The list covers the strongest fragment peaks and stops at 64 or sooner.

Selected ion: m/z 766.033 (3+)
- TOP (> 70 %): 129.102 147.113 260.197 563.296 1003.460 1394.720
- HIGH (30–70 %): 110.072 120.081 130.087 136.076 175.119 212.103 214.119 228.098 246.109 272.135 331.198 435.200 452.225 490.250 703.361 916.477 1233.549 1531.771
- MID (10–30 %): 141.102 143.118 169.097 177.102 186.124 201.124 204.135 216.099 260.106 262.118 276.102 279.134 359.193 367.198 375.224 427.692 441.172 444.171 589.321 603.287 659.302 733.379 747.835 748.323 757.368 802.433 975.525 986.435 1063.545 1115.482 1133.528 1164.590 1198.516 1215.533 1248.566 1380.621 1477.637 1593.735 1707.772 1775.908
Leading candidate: RDYKPNNDETFNVNVDDIK
Confidence in the match: firm
Modified residues: none | Formula: C98H150N28O36 | Calculated monoisotopic mass: 2295.0768 Da | Cleavages seen: 14 of 18 | Protein's organism: Spodoptera frugiperda | Neutral mass: 2295.077 Da | Stretches of unproven order: R1-D2, P5-D8
Fragment assignments: y1-H2O = 129.102; y1 = 147.113; b4 = 563.296; y2 = 260.197; b8 = 1003.460; F immonium = 120.081; y1-NH3 = 130.087; y6 = 703.361; b3 = 435.200; b2 = 272.135; y4 = 490.250; y8 = 916.477; Y immonium = 136.076; int. PN = 212.103; int. NV = 214.119; b10 = 1233.549; y9 = 1063.545; b10-H2O = 1215.533; b12(2+) = 747.835; int. NV-CO = 186.124; int. PNND = 441.172; b8-NH3 = 986.435; y7 = 802.433; y10 = 1164.590; b9-NH3 = 1115.482; b13 = 1593.735; b14 = 1707.772; y3 = 375.224; b6-NH3 = 757.368; int. NVDD = 444.171; int. FN = 262.118; y5 = 589.321; b11 = 1380.621; b12-NH3 = 1477.637

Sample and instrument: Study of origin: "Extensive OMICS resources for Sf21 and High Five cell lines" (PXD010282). Species in the dataset: Spodoptera frugiperda and Trichoplusia ni. The sample: strain: Sf21; material: cells; extract: tryptic peptides, high pH reversed-phase prefractionated; method: MaxQuant Andromeda peak list, HCD FTMS. Protein cleavage by trypsin. These are deconvoluted peaks, so an ion of higher charge, the precursor included, can appear at its 1+ m/z.